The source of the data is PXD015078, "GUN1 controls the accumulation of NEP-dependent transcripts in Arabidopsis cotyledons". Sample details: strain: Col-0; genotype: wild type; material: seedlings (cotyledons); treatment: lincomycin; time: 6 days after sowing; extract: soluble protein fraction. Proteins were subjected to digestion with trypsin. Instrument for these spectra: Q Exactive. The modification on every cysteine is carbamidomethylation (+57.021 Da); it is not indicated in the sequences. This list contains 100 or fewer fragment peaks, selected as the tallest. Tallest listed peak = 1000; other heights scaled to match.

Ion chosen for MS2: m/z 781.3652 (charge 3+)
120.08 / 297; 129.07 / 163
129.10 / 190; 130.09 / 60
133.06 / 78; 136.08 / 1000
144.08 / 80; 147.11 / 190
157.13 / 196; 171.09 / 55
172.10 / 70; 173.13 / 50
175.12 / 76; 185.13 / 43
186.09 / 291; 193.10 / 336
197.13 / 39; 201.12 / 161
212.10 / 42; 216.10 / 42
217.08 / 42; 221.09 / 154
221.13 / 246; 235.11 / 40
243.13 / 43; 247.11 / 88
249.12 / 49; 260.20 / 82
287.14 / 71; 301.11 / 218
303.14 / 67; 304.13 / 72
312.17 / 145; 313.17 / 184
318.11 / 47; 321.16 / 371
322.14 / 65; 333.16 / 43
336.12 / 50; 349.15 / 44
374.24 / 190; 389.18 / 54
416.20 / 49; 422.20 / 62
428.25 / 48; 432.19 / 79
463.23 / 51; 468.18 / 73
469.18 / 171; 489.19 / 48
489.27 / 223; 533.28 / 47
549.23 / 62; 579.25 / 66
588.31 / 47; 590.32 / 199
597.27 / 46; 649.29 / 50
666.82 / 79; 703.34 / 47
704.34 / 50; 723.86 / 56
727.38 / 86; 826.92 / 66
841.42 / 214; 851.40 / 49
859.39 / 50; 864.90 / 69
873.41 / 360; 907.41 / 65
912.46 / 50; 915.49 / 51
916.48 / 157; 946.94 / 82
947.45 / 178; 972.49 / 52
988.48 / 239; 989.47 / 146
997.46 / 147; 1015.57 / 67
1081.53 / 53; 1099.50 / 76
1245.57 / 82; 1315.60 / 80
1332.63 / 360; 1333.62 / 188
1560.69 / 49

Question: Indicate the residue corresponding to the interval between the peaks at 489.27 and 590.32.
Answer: The spacing of 101.05 matches threonine (T), whose residue mass is 101.05.

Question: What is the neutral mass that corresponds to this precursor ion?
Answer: It is 2341.074 Da, since (m/z − 1.00728) × 3 gives that value.

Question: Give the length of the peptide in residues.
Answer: Residue count: 21.

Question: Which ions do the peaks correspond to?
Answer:
147.11  y1+
260.20  y2+
374.24  y3+
489.27  y4+
590.32  y5+
727.38  y6+
841.42  y7+
988.48  y8+
1245.57  y10+
1332.63  y11+
666.82  y11++
873.41  y15++
946.94  y16++
997.46  y17++
129.07  b2+
186.09  b3+
349.15  b4+
597.27  b6+
129.10  y1-H2O+
130.09  y1-NH3+
1099.50  y9-NH3+
1315.60  y11-NH3+
864.90  y15-NH3++
432.19  b5-H2O+
579.25  b6-H2O+
321.16  a4+
173.13  internal IS-CO
193.10  internal GY-CO
201.12  internal IS
217.08  internal SE
221.09  internal GY
221.13  internal TF-CO
249.12  internal TF
301.11  internal GQD
333.16  internal FGQ
120.08  Imm-F
136.08  Imm-Y
947.45  y16++ M+1

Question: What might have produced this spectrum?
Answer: GAGYTFGQDISEQFNHTN[+0.9840]NLK (0.95)

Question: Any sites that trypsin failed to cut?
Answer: No missed sites.

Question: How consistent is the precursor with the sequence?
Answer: The theoretical value, m/z 781.3610, yields a relative error of +5.4 ppm.

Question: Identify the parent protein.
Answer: Serine/threonine-protein phosphatase PP2A-3 catalytic subunit (PP2A3, Q07100), residues 219 to 239 (other genes whose proteins hold it: 3).

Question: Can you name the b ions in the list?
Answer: b2, b3, b4 and b6.